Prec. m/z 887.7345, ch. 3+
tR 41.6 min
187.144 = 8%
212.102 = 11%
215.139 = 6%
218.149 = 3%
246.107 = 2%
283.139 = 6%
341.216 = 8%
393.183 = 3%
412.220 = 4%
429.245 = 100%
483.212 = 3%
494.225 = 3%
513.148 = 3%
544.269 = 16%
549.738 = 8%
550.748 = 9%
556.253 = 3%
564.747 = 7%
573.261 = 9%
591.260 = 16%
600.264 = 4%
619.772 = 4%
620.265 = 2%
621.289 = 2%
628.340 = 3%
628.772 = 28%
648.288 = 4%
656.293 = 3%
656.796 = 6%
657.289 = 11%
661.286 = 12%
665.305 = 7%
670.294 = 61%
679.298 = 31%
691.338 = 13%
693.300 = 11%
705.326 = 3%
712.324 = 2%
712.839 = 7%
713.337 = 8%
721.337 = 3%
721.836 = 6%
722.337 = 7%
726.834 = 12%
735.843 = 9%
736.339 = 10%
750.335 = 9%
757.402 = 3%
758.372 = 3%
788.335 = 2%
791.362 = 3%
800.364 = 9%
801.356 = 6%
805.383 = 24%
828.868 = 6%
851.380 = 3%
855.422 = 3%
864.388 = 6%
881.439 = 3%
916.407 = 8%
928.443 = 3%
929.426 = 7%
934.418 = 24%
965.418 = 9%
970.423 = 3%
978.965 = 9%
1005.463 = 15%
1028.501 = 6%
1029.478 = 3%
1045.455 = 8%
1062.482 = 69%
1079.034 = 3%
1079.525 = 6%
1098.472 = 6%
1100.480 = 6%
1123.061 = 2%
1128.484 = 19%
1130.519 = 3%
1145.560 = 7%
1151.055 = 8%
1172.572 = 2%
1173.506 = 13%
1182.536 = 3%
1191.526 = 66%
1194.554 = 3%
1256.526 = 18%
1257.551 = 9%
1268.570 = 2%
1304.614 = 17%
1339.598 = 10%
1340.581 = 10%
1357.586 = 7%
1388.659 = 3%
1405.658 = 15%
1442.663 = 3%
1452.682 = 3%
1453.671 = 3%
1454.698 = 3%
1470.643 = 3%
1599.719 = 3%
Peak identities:
218.149,y2
429.245,y4
544.269,y5
691.338,y6
805.383,y7
934.418,y8
1005.463,y9
1062.482,y10
1191.526,y11
1304.614,y12
1405.658,y13
393.183,b4
556.253,b5
693.300,b6
750.335,b7
851.380,b8
965.418,b10
483.212,b10^2+
1128.484,b11
564.747,b11^2+
1256.526,b12
628.772,b12^2+
1357.586,b13
679.298,b13^2+
735.843,b14^2+
1599.719,b15
800.364,b15^2+
828.868,b16^2+
864.388,b17^2+
412.220,y4-NH3
916.407,y8-H2O
494.225,y9-H2O^2+
1045.455,y10-NH3
1173.506,y11-H2O
1194.554,y22-H2O^2+
619.772,b12-H2O^2+
620.265,b12-NH3^2+
1339.598,b13-H2O
1340.581,b13-NH3
670.294,b13-H2O^2+
1452.682,b14-H2O
1453.671,b14-NH3
726.834,b14-H2O^2+
791.362,b15-H2O^2+
722.337,a7
187.144,internal TI-CO
212.102,internal PN
215.139,internal TI
283.139,internal PNA
736.339,b14^2+ iso1
Suggested sequence: ASPHYHGTGGYQTIEGAENFDPNAK
Est. probability: 99%
Modifications: none
Elemental formula: C116H165N33O40
Precursor error: -2.8 ppm
Explained intensity: 74%
Taxon: Nasonia vitripennis
Observed mass: 2660.182 Da
Order not shown by the fragments: A1-H4, P22-N23, A24-K25

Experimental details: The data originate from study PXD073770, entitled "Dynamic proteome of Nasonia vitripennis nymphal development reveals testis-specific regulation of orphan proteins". The sample was prepared from Nasonia vitripennis. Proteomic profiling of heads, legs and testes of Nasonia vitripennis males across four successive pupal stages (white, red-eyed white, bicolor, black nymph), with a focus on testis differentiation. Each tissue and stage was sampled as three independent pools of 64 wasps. Proteins were digested with trypsin. What were the spectra measured on? Q Exactive HF.